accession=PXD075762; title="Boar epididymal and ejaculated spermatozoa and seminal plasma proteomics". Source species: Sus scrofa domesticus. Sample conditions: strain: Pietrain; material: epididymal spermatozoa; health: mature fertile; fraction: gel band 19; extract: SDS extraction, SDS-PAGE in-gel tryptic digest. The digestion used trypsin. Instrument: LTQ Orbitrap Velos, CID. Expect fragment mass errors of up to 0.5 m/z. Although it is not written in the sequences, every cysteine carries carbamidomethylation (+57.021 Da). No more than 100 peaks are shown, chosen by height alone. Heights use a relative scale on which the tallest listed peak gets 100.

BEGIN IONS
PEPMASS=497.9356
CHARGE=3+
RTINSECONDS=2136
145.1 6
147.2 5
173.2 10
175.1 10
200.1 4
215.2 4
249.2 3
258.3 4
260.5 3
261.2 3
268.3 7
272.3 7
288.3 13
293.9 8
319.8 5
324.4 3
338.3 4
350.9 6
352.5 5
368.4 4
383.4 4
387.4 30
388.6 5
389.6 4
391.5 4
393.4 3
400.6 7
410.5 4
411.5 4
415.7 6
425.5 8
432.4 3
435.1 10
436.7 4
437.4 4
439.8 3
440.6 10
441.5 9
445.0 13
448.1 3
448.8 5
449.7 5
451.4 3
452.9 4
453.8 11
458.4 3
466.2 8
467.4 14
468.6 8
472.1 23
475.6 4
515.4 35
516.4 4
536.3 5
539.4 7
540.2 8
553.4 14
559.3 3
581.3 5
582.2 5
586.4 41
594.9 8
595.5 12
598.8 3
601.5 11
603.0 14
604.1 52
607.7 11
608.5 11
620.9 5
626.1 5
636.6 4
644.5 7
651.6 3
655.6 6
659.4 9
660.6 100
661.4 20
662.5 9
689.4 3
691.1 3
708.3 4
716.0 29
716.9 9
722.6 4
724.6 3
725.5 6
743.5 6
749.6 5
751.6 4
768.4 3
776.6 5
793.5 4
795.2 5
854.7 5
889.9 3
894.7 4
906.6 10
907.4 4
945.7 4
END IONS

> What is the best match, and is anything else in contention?
ATIERDGYAQVLR
Reliability: 99%
Not ruled out: none

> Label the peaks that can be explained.
ion	m/z
y1 +R	175.1
y2 +L	288.3
y3 +V	387.4
y4 +Q	515.4
y5 +A	586.4
y5++	293.9
y6 +Y	749.6
y10++	604.1
y11++ +I	660.6
b2 +AT	173.2
b7	743.5
b8 +Y	906.6
b8++	453.8
b11++ +AQV	603.0
b12++ +L	659.4
b3-H2O	268.3
b8-H2O++	445.0
b10++ or b5-H2O	553.4
y3 13C	388.6
y4 13C	516.4

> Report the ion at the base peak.
It is y11++ at m/z 660.6: the last 11 residues (IERDGYAQVLR), charge 2+.